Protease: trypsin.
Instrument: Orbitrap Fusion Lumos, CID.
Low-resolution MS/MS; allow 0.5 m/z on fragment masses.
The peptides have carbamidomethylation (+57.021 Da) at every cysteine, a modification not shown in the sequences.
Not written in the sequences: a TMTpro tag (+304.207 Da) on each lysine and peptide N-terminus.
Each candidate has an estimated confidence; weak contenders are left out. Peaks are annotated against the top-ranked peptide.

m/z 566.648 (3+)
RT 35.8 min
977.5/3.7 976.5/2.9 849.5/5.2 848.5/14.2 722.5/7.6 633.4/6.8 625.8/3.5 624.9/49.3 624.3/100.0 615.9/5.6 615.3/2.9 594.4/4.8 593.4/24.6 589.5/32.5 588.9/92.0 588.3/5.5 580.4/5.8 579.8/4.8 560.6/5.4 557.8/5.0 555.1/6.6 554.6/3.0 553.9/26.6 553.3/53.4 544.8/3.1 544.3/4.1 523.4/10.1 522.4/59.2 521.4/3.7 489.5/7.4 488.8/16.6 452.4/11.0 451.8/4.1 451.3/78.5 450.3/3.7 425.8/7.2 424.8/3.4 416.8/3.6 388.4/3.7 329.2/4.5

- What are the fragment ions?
  451.3 is y1, 522.4 is y2, 593.4 is y3, 722.5 is y4, 425.8 is y5++, 633.4 is b3, 848.5 is b5, 424.8 is b5++, 976.5 is b6, 488.8 is b6++, 553.3 is b7++, 588.9 is b8++, 624.3 is b9++, 544.3 is b7-H2O++, 579.8 is b8-H2O++, 523.4 is y2 isotope, 594.4 is y3 isotope, 849.5 is b5 isotope

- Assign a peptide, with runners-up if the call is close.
  AEQSQQEAAK
Confidence: very high, 99%

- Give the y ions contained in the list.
  y1, y2, y3, y4 and y5.

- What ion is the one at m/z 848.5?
  m/z 848.5 represents b5, namely the first 5 residues (AEQSQ), charge 1+.